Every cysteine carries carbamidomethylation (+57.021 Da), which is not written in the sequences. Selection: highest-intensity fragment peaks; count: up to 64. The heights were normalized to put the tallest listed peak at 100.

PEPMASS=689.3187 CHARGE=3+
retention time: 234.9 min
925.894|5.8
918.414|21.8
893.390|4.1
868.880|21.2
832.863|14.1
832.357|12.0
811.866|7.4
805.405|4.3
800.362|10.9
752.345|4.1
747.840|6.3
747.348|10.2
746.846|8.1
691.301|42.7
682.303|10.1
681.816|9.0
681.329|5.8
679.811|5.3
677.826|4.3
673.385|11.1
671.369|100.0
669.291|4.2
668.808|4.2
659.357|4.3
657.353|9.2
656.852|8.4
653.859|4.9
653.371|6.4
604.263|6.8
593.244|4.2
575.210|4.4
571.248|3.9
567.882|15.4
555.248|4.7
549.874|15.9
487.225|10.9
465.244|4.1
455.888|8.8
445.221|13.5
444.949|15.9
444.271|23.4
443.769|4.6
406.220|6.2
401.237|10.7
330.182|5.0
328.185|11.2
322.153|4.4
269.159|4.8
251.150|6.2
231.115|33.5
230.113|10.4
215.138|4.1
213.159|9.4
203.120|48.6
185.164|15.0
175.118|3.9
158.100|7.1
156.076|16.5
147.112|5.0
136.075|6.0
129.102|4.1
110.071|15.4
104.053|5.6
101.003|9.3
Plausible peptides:
1) MVVNEGSDGGQ[Deamidated]SVYHVHLH: about even
2) MVVN[Deamidated]EGSDGGQSVYHVHLH: about even
Localization is not certain.
Protein's organism: Homo sapiens
Marked peaks for the first candidate: Imm-M (104.053) | Imm-H (110.071) | Imm-Y (136.075) | y1 (156.076) | a2 (203.120) | b2 (231.115) | y2-H2O (251.150) | y2 (269.159) | b3 (330.182) | y3 (406.220) | SVYH internal (487.225) | y14^2+ (747.348) | y6 (805.405) | y15^2+ (811.866) | b8 (832.357) | y16^2+ (868.880) | y17^2+ (918.414)

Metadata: Sample from Homo sapiens. Recorded for this sample: extract: multidrug inhibitor bead kinase enrichment; method: 2 m monolithic silica-C18 column, Q Exactive. Fragmentation was carried out by HCD.